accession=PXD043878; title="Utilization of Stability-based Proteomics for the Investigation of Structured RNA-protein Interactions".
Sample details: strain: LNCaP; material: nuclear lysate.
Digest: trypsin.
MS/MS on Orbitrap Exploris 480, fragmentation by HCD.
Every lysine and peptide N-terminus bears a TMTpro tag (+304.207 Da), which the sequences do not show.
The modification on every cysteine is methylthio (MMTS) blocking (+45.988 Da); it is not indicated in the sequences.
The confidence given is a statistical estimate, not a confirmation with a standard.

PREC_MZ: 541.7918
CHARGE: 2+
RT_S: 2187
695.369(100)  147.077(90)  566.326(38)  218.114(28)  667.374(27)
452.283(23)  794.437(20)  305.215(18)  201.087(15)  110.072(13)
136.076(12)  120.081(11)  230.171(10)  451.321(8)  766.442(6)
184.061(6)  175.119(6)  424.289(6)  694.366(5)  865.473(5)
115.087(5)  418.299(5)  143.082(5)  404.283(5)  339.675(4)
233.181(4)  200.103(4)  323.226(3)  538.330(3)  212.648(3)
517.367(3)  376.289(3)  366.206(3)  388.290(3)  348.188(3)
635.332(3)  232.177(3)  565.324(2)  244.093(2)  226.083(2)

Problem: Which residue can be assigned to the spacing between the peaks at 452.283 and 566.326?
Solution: A difference of 114.043 is observed; it matches asparagine (N), residue mass 114.043.

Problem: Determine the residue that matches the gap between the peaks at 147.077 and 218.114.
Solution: Observed difference: 71.037. Matching residue: alanine (A). Residue mass: 71.037.

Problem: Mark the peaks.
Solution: 147.077 y1 +Q | 218.114 y2 +A | 452.283 b1 +F | 566.326 b2 +N | 695.369 b3 +E | 794.437 b4 +V | 865.473 b5 +A | 200.103 y2-H2O | 201.087 y2-NH3 | 424.289 a1 | 538.330 a2 | 667.374 a3 | 766.442 a4 | 115.087 int(AA-CO) | 143.082 int(AA) | 226.083 int(NE-H2O) | 244.093 int(NE) | 120.081 imm(F) | 305.215 tag ion

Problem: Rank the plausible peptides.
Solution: FNEVAAQ - 0.99